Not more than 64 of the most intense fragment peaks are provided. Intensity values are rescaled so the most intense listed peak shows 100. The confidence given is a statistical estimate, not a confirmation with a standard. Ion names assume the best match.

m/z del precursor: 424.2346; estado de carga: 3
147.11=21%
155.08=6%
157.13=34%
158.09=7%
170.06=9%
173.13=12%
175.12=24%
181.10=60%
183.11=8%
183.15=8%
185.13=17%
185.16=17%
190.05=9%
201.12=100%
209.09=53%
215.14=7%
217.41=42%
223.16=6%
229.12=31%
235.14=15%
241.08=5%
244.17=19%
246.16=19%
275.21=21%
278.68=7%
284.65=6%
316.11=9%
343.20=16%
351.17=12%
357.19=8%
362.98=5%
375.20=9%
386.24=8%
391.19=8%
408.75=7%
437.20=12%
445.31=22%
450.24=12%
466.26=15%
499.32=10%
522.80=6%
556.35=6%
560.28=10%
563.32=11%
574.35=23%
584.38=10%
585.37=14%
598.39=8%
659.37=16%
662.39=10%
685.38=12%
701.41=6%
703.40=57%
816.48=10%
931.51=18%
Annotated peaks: 147.11: y1+ +K, 275.21: y2+ +K, 445.31: y4+ +GI, 223.16: y4++, 574.35: y5+ +E, 703.40: y6+ +E, 816.48: y7+ +I, 408.75: y7++, 931.51: y8+ +D, 466.26: y8++, 522.80: y9++ +I, 556.35: y5-H2O+, 278.68: y5-H2O++, 685.38: y6-H2O+, 343.20: y6-H2O++, 209.09: b2-H2O+, 437.20: b4-H2O+, 316.11: int. EEG
Ranked matches:
  EPIDIEEGIKK [99%]
Calculated monoisotopic mass: 1269.6816 Da
Matched intensity: 35%
From protein: Succinate--CoA ligase [ADP-forming] subunit beta, mitochondrial (SUCLA2, Q9P2R7)
Position in protein: 206-216
Organism: Homo sapiens
Observed mass: 1269.682 Da
Order taken from the database: E1-P2, G8-I9

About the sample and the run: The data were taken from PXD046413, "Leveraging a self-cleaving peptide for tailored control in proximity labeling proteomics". The sample comes from Homo sapiens. Conditions of this sample: material: cells; extract: streptavidin pull-down of biotinylated proteins. The digesting enzyme was trypsin. Measured on Q Exactive HF. These are deconvoluted peaks, so an ion of higher charge, the precursor included, can appear at its 1+ m/z.